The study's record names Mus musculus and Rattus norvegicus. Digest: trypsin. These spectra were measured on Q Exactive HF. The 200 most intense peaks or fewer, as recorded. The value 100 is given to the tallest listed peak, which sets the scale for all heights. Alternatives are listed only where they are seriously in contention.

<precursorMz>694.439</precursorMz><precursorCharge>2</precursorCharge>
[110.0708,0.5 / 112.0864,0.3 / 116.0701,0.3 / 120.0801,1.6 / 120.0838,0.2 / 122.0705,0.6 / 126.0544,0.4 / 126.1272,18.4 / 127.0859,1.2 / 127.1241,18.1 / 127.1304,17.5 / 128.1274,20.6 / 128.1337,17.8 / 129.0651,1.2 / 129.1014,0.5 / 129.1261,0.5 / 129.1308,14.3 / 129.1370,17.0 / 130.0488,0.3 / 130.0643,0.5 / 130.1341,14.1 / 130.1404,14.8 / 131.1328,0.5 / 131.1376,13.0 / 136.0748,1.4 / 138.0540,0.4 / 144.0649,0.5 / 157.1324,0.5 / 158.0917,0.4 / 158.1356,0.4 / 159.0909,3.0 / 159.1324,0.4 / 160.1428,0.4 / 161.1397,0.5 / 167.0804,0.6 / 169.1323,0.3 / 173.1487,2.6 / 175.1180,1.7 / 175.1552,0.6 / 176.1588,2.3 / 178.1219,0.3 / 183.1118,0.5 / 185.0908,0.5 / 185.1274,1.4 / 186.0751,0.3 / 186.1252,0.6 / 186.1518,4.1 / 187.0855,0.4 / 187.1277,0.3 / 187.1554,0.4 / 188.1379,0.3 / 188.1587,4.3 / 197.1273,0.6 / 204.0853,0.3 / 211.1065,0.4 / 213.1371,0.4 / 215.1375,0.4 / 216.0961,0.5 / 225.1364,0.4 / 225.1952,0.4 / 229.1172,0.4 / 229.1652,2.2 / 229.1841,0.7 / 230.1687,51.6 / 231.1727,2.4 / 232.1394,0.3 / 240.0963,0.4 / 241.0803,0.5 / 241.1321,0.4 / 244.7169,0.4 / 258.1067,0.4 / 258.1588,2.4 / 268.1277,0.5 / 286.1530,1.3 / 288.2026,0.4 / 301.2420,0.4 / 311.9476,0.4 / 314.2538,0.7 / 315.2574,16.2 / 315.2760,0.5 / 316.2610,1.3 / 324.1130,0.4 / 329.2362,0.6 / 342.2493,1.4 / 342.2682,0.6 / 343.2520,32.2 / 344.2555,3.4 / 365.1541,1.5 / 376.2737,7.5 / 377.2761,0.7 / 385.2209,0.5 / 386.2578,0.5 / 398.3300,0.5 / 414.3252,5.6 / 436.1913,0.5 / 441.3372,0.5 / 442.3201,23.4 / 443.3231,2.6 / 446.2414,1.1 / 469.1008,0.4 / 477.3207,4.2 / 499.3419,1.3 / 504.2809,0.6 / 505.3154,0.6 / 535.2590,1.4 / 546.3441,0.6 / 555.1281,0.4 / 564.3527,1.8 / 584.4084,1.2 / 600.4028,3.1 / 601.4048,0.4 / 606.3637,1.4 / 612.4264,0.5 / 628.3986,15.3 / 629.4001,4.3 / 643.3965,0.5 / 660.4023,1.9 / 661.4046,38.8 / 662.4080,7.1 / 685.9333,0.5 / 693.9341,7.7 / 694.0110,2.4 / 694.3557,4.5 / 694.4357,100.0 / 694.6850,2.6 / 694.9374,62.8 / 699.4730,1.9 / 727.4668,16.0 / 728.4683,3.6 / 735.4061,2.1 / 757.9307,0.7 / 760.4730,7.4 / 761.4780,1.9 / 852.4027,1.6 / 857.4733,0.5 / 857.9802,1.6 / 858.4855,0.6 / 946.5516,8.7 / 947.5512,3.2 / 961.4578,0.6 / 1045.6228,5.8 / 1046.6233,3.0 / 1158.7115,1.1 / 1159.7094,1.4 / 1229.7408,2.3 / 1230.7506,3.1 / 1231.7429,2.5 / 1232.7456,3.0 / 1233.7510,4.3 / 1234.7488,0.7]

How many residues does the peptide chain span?
Number of residues: 8.

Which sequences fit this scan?
(+229.16)-LVWVPSTK(+229.16), very high

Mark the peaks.
126.1272 -> reporter; 127.1241 -> reporter; 127.1304 -> reporter; 128.1274 -> reporter; 128.1337 -> reporter; 129.1261 -> reporter; 129.1308 -> reporter; 129.1370 -> reporter; 130.1341 -> reporter; 130.1404 -> reporter; 131.1328 -> reporter; 131.1376 -> reporter; 159.0909 -> immonium W; 167.0804 -> int PS-H2O; 169.1323 -> int VP-CO; 185.0908 -> int PS; 197.1273 -> int VP; 230.1687 -> tag ion; 231.1727 -> tag ion M+1; 258.1588 -> int VW-CO; 286.1530 -> int VW; 315.2574 -> a1; 316.2610 -> a1 M+1; 343.2520 -> b1; 344.2555 -> b1 M+1; 376.2737 -> y1; 377.2761 -> y1 M+1; 385.2209 -> int VWV; 414.3252 -> a2; 442.3201 -> b2; 443.3231 -> b2 M+1; 477.3207 -> y2; 546.3441 -> y3-H2O; 564.3527 -> y3; 600.4028 -> a3; 601.4048 -> a3 M+1; 628.3986 -> b3; 629.4001 -> b3 M+1; 643.3965 -> y4-H2O; 661.4046 -> y4; 662.4080 -> y4 M+1; 694.4357 -> prec++; 694.9374 -> prec++ M+1; 699.4730 -> a4; 727.4668 -> b4; 728.4683 -> b4 M+1; 760.4730 -> y5; 761.4780 -> y5 M+1; 946.5516 -> y6; 947.5512 -> y6 M+1; 1045.6228 -> y7; 1046.6233 -> y7 M+1